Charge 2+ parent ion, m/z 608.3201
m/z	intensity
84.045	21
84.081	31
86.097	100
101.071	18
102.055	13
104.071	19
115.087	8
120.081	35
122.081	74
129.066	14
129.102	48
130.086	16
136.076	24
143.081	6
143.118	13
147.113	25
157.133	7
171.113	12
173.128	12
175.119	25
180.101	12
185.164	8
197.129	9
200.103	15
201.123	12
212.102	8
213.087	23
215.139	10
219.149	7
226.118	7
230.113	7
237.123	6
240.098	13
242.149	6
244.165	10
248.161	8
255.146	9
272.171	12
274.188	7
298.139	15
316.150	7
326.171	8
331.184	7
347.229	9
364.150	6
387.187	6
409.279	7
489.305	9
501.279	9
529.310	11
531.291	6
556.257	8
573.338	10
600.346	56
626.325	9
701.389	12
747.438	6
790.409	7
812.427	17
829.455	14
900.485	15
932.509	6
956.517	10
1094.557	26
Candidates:
- DSLAQQAVEVR, secure
Molecular formula: C50H86N16O19
Matched intensity: 28%
Cleavages seen: 6 of 10
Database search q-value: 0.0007
Order not fixed by the main ion series: D1-L3, A7-E9
Explained peaks:
84.045	21	E-H2O immonium
84.081	31	?
86.097	100	L/I immonium
101.071	18	Q immonium
102.055	13	E immonium
104.071	19	?
115.087	8	?
120.081	35	?
122.081	74	?
129.066	14	?
129.102	48	?
130.086	16	?
136.076	24	?
143.081	6	?
143.118	13	?
147.113	25	?
157.133	7	?
171.113	12	?
173.128	12	?
175.119	25	y1+
180.101	12	?
185.164	8	?
197.129	9	?
200.103	15	?
201.123	12	?
212.102	8	?
213.087	23	?
215.139	10	?
219.149	7	?
226.118	7	?
230.113	7	?
237.123	6	?
240.098	13	?
242.149	6	?
244.165	10	?
248.161	8	?
255.146	9	?
272.171	12	?
274.188	7	y2+
298.139	15	b3-H2O+
316.150	7	b3+
326.171	8	?
331.184	7	?
347.229	9	?
364.150	6	?
387.187	6	b4+
409.279	7	?
489.305	9	?
501.279	9	?
529.310	11	?
531.291	6	?
556.257	8	?
573.338	10	y5+
600.346	56	?
626.325	9	?
701.389	12	y6+
747.438	6	?
790.409	7	?
812.427	17	y7-NH3+
829.455	14	y7+
900.485	15	y8+
932.509	6	?
956.517	10	?
1094.557	26	?

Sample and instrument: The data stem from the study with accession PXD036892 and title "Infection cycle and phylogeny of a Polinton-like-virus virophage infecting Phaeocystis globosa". Experimental condition: method: Q Exactive HF. Protein digestion was performed with trypsin. Fragmentation was carried out by HCD.